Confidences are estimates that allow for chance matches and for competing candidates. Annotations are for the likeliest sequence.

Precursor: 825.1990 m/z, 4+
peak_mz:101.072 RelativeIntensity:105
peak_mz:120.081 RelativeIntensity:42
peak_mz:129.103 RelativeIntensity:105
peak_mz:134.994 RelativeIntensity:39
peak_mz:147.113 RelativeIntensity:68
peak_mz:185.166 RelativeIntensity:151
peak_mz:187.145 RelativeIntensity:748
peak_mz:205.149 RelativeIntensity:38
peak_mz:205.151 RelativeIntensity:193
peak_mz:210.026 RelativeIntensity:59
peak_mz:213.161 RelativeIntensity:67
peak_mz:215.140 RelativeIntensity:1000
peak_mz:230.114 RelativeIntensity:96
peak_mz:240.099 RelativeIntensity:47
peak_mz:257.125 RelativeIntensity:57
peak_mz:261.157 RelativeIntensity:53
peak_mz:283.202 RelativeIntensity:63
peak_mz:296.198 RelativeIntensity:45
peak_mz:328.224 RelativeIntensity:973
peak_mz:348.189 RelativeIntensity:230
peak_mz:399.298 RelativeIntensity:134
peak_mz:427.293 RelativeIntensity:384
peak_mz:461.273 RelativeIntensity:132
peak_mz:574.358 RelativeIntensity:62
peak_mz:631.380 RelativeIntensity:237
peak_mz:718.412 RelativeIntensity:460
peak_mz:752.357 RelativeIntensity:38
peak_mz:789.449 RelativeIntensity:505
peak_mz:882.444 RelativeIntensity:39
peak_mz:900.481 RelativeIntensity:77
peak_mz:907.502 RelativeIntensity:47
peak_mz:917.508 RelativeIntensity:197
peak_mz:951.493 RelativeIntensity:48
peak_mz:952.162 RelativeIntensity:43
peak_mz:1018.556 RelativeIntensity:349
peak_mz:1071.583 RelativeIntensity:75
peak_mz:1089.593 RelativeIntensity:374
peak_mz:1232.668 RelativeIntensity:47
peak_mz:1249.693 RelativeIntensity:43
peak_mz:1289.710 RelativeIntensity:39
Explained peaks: 101.072 immonium Q; 129.103 y1-H2O; 147.113 y1; 261.157 y2; 328.224 internal-TII; 348.189 y3; 427.293 internal-TIIV; 461.273 y4; 574.358 y5; 631.380 y6; 718.412 y7; 789.449 y8; 900.481 y9-NH3; 917.508 y9; 1018.556 y10; 1071.583 y11-H2O; 1089.593 y11; 1289.710 y13
Peptide call: GTGTRTIIVPPLKTQLGDC(cam)TVATQASGLLSNK
Confidence: 90%
Modified residues: carbamidomethylation on C19; Formula: C141H245N41O47S; Calculated mass: 3296.7762 Da; Explained intensity: 59%; Bonds covered: 12 of 31; From protein: Homeodomain-interacting protein kinase 1 (HIPK1, Q86Z02); Taxon: Homo sapiens; Residues whose order the peaks leave open: G1-C19, T20-V21

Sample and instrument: Sample from Homo sapiens. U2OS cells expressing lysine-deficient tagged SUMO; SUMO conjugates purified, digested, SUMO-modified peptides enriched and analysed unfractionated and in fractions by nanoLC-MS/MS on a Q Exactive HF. Recorded for this sample: strain: U2OS; material: cells; method: Q Exactive HF; fraction: F3. Peptide fragmentation: HCD.